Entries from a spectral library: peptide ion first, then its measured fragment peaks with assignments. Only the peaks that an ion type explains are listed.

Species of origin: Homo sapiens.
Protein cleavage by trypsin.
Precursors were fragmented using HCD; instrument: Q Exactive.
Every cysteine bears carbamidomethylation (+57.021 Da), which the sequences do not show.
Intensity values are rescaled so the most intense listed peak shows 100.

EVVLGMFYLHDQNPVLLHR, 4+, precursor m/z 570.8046
161.074 | 4 <int GM-CO>
169.132 | 10 <int PV-CO>
175.119 | 34 <y1+>
185.165 | 33 <int VL-CO>
189.069 | 3 <int GM>
197.128 | 3 <int PV>
201.124 | 62 <a2+>
211.107 | 5 <b2-H2O+>
213.160 | 4 <int VL>
223.155 | 4 <int LH-CO>
229.118 | 31 <b2+>
251.150 | 5 <int LH>
253.093 | 7 <int HD>
269.677 | 3 <y4++>
270.182 | 7 <int VLG>
283.143 | 6 <int FY-CO>
310.176 | 14 <b3-H2O+>
311.139 | 5 <int FY>
312.177 | 19 <y2+>
328.188 | 6 <b3+>
336.137 | 5 <int GMF>
367.737 | 13 <y6++>
414.217 | 4 <int YLH>
425.262 | 38 <y3+>
480.284 | 5 <b5-H2O+>
495.197 | 5 <int HDQN>
538.347 | 100 <y4+>
611.322 | 4 <b6-H2O+>
614.840 | 17 <y10++>
637.420 | 17 <y5+>
671.372 | 11 <y11++>
734.466 | 46 <y6+>
752.909 | 5 <y12++>
848.513 | 5 <y7+>
920.485 | 22 <y15++>
976.577 | 17 <y8+>
1091.599 | 24 <y9+>
1228.655 | 16 <y10+>
How sure: confident, 99%